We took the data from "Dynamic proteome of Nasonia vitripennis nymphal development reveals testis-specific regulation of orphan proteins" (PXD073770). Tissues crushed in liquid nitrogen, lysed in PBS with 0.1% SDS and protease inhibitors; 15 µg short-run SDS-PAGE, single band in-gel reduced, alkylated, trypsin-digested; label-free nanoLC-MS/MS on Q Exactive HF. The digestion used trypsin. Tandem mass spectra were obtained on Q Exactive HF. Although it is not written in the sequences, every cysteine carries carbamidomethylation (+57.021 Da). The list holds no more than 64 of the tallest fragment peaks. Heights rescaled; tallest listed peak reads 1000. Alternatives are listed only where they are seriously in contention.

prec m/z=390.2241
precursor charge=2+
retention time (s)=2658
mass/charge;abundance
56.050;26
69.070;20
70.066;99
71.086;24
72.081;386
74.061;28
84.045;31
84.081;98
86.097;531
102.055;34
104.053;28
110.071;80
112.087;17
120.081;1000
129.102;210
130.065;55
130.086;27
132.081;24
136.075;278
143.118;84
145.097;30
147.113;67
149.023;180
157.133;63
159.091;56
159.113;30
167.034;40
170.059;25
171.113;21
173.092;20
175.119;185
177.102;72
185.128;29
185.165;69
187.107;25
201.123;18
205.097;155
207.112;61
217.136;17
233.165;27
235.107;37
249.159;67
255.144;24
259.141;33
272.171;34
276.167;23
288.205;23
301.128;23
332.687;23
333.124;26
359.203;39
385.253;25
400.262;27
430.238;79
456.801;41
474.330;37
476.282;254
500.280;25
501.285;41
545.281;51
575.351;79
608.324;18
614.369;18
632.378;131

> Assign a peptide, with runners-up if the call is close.
* FGVSLTR (prob. 99%)

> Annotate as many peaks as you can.
imm(V) 72.08 | imm(T) 74.06 | imm(L/I) 86.10 | imm(R-NH3) 112.09 | imm(F) 120.08 | int(VS-CO) 159.11 | y1 175.12 | a2 177.10 | int(VS) 187.11 | int(SL) 201.12 | b2 205.10 | y2-NH3 259.14 | y2 276.17 | y4 476.28 | y5 575.35 | y6 632.38

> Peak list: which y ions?
y1, y2, y4, y5 and y6.

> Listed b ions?
b2.

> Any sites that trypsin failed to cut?
Zero missed sites.

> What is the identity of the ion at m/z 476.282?
The signal at m/z 476.282 is annotated y4: the last 4 residues (SLTR), charge 1+.